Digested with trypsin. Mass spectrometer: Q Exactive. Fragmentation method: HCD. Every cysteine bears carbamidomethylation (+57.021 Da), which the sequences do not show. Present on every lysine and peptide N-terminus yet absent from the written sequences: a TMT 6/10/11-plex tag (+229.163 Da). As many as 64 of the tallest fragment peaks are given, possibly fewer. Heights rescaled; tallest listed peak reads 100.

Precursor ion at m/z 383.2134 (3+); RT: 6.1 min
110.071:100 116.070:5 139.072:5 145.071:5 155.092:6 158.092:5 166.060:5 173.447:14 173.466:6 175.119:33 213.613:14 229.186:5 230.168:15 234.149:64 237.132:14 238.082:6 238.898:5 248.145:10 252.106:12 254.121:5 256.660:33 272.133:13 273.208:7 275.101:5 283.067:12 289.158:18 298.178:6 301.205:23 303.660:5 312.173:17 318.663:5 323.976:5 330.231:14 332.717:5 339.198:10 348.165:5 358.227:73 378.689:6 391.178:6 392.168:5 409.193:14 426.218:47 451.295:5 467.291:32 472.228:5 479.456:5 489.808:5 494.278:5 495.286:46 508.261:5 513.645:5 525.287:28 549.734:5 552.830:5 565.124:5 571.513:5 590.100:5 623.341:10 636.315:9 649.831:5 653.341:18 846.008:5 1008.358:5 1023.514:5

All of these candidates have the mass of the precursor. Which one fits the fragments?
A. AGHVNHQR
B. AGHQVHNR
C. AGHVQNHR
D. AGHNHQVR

Candidate B: AGHQVHNR. For the b and y ions, the match counts are 6 for A, 12 for B, 9 for C and 6 for D.

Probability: 0.99
Fragment annotation:
110.071: immonium H
158.092: y1-NH3
175.119: y1
213.613: y3²⁺
230.168: tag ion
237.132: VH internal
248.145: b3²⁺
252.106: HN internal
272.133: y2-NH3
273.208: a1
289.158: y2
301.205: b1
303.660: b4-NH3²⁺
312.173: b4²⁺
318.663: y5-NH3²⁺
330.231: a2
358.227: b2
409.193: y3-NH3
426.218: y3
467.291: a3
495.286: b3
508.261: y4-NH3
525.287: y4
623.341: b4
636.315: y5-NH3
653.341: y5